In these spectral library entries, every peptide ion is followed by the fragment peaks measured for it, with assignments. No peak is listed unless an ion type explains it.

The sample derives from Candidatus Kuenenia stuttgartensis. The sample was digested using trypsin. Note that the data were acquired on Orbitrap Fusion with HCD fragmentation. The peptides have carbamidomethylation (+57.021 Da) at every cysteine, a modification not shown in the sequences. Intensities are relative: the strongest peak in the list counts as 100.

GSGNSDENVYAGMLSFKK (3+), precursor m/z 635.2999
mz 120.081 abund 9 F immonium
mz 127.051 abund 17 b2-H2O
mz 129.103 abund 33 y1-H2O
mz 136.076 abund 86 Y immonium
mz 145.062 abund 29 b2
mz 147.114 abund 14 y1
mz 172.073 abund 11 internal GN
mz 184.073 abund 15 b3-H2O
mz 186.125 abund 14 internal NV-CO
mz 214.120 abund 8 internal NV
mz 244.094 abund 8 internal EN
mz 275.209 abund 13 y2
mz 276.172 abund 8 internal FK
mz 359.121 abund 11 internal DEN
mz 405.733 abund 7 y7^2
mz 422.278 abund 12 y3
mz 441.251 abund 12 y8^2
mz 446.154 abund 9 internal NSDE
mz 509.311 abund 32 y4
mz 522.784 abund 14 y9^2
mz 622.395 abund 25 y5
mz 693.862 abund 11 y12^2
mz 694.363 abund 11 y12^2 isotope
mz 743.263 abund 15 b8-H2O
mz 751.375 abund 12 y13^2
mz 753.436 abund 12 y6
mz 761.273 abund 7 b8
mz 794.891 abund 22 y14^2
mz 810.458 abund 84 y7
mz 842.332 abund 14 b9-H2O
mz 843.313 abund 10 b9-NH3
mz 860.343 abund 11 b9
mz 871.913 abund 10 y16-NH3^2
mz 880.423 abund 16 y16^2
mz 881.496 abund 99 y8
mz 1044.560 abund 100 y9
mz 1143.628 abund 14 y10
mz 1257.672 abund 10 y11
Reliability: very high, 99%

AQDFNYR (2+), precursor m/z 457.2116
mz 120.081 abund 10 F immonium
mz 136.076 abund 6 Y immonium
mz 158.093 abund 6 y1-NH3
mz 175.120 abund 18 y1
mz 183.077 abund 24 b2-NH3
mz 200.104 abund 17 b2
mz 244.094 abund 7 internal QD
mz 298.105 abund 5 b3-NH3
mz 315.132 abund 7 b3
mz 321.157 abund 6 y2-NH3
mz 338.184 abund 10 y2
mz 377.147 abund 6 internal DFN
mz 412.690 abund 14 y6-H2O^2
mz 435.201 abund 9 y3-NH3
mz 452.228 abund 14 y3
mz 540.208 abund 7 internal DFNY
mz 599.297 abund 46 y4
mz 697.295 abund 3 y5-NH3
mz 714.324 abund 100 y5
mz 825.357 abund 34 y6-NH3
mz 842.383 abund 4 y6
Reliability: very high, 99%

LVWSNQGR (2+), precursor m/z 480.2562
mz 158.093 abund 1 y1-NH3
mz 159.093 abund 29 W immonium
mz 175.120 abund 8 y1
mz 185.166 abund 46 a2
mz 213.161 abund 9 b2
mz 232.142 abund 3 y2
mz 274.120 abund 2 internal WS
mz 286.157 abund 1 internal VW
mz 343.175 abund 2 y3-NH3
mz 360.201 abund 3 y3
mz 365.669 abund 10 y6-NH3^2
mz 374.182 abund 2 y6^2
mz 457.220 abund 2 y4-NH3
mz 474.244 abund 10 y4
mz 543.266 abund 1 y5-H2O
mz 544.250 abund 2 y5-NH3
mz 561.277 abund 40 y5
mz 729.347 abund 3 y6-H2O
mz 730.328 abund 5 y6-NH3
mz 747.357 abund 100 y6
mz 846.426 abund 8 y7
Reliability: very high, 99%

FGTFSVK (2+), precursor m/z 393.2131
mz 120.082 abund 100 F immonium
mz 129.103 abund 8 y1-H2O
mz 130.087 abund 7 y1-NH3
mz 147.114 abund 11 y1
mz 159.077 abund 2 internal GT
mz 159.114 abund 4 internal SV-CO
mz 177.103 abund 6 a2
mz 187.109 abund 1 internal SV
mz 205.098 abund 5 b2
mz 217.098 abund 2 internal FS-H2O
mz 221.130 abund 3 internal TF-CO
mz 235.109 abund 3 internal FS
mz 246.183 abund 6 y2
mz 249.125 abund 2 internal TF
mz 288.136 abund 5 b3-H2O
mz 306.146 abund 2 b3
mz 310.675 abund 2 y6-H2O^2
mz 318.147 abund 4 internal TFS-H2O
mz 333.215 abund 10 y3
mz 336.157 abund 2 internal TFS
mz 480.284 abund 5 y4
mz 581.332 abund 5 y5
mz 620.344 abund 10 y6-H2O
mz 638.354 abund 18 y6
Reliability: very high, 99%

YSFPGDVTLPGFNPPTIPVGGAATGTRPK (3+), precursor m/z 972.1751
mz 120.081 abund 32 F immonium
mz 136.076 abund 7 Y immonium
mz 223.109 abund 4 a2
mz 233.093 abund 7 b2-H2O
mz 251.104 abund 6 b2
mz 270.110 abund 16 internal PGD
mz 278.151 abund 13 internal PPT-H2O
mz 296.162 abund 8 internal PPT
mz 369.179 abund 13 internal PGDV
mz 380.162 abund 10 b3-H2O
mz 409.246 abund 11 internal PPTI
mz 416.195 abund 19 internal PGFN
mz 470.227 abund 6 internal PGDVT
mz 556.317 abund 31 y12^2
mz 583.311 abund 17 internal PGDVTL
mz 659.387 abund 7 y6
mz 730.424 abund 6 y7
mz 760.437 abund 59 y16^2
mz 760.938 abund 67 y16^2 isotope
mz 817.459 abund 5 y17^2
mz 858.485 abund 6 y9
mz 915.505 abund 23 y10
mz 959.522 abund 7 y20-NH3^2
mz 962.466 abund 8 b9-H2O
mz 968.030 abund 55 y20^2
mz 968.532 abund 86 y20^2 isotope
mz 980.479 abund 8 b9
mz 1014.572 abund 8 y11
mz 1024.574 abund 6 y21^2
mz 1025.073 abund 8 y21^2 isotope
mz 1111.627 abund 100 y12
mz 1224.710 abund 5 y13
mz 1259.180 abund 7 y26^2
mz 1422.812 abund 10 y15
mz 1423.815 abund 12 y15 isotope
mz 1519.866 abund 17 y16
mz 1520.869 abund 17 y16 isotope
Reliability: very high, 99%

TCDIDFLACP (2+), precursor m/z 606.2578
mz 120.082 abund 48 F immonium
mz 133.044 abund 100 C(cam) immonium
mz 258.092 abund 49 y2-H2O
mz 262.087 abund 19 b2
mz 276.103 abund 81 y2
mz 345.161 abund 9 internal LAC
mz 376.189 abund 30 internal IDF
mz 377.115 abund 56 b3
mz 389.151 abund 12 internal CDI
mz 447.226 abund 13 internal DFLA
mz 462.204 abund 9 a4
mz 490.199 abund 14 b4
mz 491.217 abund 9 internal DIDF
mz 504.178 abund 26 internal CDID
mz 587.216 abund 19 b5-H2O
mz 724.301 abund 10 a6
mz 734.285 abund 28 b6-H2O
mz 752.296 abund 65 b6
mz 847.369 abund 12 b7-H2O
mz 865.381 abund 25 b7
mz 918.408 abund 12 b8-H2O
mz 936.419 abund 10 b8
Reliability: very high, 99%